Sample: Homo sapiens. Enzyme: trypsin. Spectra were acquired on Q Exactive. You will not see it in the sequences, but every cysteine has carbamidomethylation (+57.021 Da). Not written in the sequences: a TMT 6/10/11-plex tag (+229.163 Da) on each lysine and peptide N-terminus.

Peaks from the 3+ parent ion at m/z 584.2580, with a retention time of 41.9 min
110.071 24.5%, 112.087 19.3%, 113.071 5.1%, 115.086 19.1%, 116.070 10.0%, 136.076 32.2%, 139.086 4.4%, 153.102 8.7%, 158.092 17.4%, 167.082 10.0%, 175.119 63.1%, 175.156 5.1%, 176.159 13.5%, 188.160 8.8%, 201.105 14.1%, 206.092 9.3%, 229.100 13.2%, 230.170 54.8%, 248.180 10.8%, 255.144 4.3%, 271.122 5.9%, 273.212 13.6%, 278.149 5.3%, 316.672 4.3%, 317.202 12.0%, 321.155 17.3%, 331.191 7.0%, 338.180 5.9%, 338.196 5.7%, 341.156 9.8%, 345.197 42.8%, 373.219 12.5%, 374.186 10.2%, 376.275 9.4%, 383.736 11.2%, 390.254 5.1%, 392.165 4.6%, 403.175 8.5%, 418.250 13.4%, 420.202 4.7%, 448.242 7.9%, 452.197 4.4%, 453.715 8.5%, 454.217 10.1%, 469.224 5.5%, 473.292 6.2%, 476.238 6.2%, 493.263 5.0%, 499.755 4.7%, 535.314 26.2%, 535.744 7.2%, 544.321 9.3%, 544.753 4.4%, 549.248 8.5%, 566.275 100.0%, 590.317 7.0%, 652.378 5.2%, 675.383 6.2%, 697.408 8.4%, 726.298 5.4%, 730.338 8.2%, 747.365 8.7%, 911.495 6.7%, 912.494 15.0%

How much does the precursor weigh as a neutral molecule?
1749.752 Da, obtained as 3 × (m/z − 1.00728).

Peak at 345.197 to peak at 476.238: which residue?
The gap amounts to 131.041; the matching residue is methionine (M) at residue mass 131.040.

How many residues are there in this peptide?
A total of 11 residues.

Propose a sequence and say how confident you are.
DMRDS[Phospho]RDPMYR [0.99]

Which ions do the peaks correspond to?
{"immonium R-NH3": 112.087, "immonium Y": 136.076, "y1-NH3": 158.092, "y1": 175.119, "int PM-CO": 201.105, "int PM": 229.100, "whole tag": 230.170, "b3^2+": 316.672, "a1": 317.202, "y2-NH3": 321.155, "y2": 338.180, "y5^2+": 341.156, "b1": 345.197, "b4^2+": 374.186, "int PMY": 392.165, "int MRD": 403.175, "a2": 448.242, "y3-NH3": 452.197, "y7-H3PO4^2+": 453.715, "y3": 469.224, "b2": 476.238, "y4-NH3": 549.248, "y4": 566.275, "b4-NH3": 730.338, "b4": 747.365}

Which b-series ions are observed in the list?
b1, b2, b3 and b4.

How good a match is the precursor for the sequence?
Error -0.5 ppm vs. calculated m/z 584.2583.